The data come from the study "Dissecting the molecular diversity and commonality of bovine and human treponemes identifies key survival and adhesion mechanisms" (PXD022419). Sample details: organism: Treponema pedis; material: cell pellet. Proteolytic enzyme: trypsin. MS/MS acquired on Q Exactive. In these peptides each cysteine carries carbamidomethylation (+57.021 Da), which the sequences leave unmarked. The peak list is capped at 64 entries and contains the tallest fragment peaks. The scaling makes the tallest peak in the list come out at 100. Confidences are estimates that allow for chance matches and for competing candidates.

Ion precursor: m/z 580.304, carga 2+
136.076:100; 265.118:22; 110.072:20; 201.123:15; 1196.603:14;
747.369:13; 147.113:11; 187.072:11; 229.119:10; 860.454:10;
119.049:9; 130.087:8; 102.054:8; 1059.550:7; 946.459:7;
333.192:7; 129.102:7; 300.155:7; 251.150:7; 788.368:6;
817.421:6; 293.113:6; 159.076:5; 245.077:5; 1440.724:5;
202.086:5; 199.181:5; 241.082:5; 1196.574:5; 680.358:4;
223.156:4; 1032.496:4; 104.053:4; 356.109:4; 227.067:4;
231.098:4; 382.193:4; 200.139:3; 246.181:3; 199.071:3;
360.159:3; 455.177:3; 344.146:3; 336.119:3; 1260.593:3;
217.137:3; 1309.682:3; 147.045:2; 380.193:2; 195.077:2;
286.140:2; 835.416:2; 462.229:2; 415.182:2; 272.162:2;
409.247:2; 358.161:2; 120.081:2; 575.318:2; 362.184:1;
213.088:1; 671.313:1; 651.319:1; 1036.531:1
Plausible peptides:
1) DALLGDIEWK: secure
Modifications: none | Formula: C53H82N12O17 | Theoretical neutral mass: 1158.5921 Da | Matched intensity: 22% | Cleavages seen: 7 of 9 | From protein: Glutamate--tRNA ligase (gltX, S5ZYS3) | Position in protein: 167-176 | Order not fixed by the main ion series: D1-A2, G5-D6
What each peak is: {"102.054": "immonium E", "129.102": "y1-H2O", "130.087": "y1-NH3", "147.113": "y1", "159.076": "a2", "187.072": "b2", "272.162": "a3", "300.155": "b3", "333.192": "y2", "462.229": "y3", "575.318": "y4", "680.358": "b7-H2O", "747.369": "y6", "860.454": "y7"}
Probable second peptide in the scan: YEEDLDIMLHLEHVGDYVK, 4+, precursor 580.28. Ions: y2 246.181, b2 293.113, y3 409.247, y7 817.421, y8 946.459, y9 1059.550, y10 1196.603, y11 1309.682, y12 1440.724